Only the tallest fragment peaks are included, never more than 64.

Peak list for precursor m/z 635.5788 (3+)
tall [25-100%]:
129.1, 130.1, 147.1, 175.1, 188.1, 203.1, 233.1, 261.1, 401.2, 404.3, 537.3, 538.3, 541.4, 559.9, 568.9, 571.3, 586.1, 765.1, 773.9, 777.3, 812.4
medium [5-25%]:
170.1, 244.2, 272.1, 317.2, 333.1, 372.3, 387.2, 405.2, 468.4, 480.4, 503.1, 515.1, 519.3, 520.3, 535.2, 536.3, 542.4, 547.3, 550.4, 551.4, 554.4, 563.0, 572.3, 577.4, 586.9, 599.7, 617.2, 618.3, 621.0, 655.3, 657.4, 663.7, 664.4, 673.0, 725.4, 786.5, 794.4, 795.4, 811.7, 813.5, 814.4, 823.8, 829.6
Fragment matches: 147.1 [y1 +K], 317.2 [y3 +GL], 404.3 [y4 +S], 541.4 [y5 +H], 577.4 [y10++], 621.0 [y11++ +S], 261.1 [b2 +ME], 129.1 [y1-H2O], 387.2 [y4-NH3], 725.4 [y7-H3PO4], 233.1 [a2]
Likeliest peptide: MESDSDSDKSS(ph)DHSGLK [60%] / MESDSDSDKS(ph)SDHSGLK [25%] / MESDSDS(ph)DKSSDHSGLK [5%]

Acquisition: Organism(s): Mus musculus. MS/MS acquired on Orbitrap Fusion Lumos. MS2 resolution: low (0.5 m/z tolerance).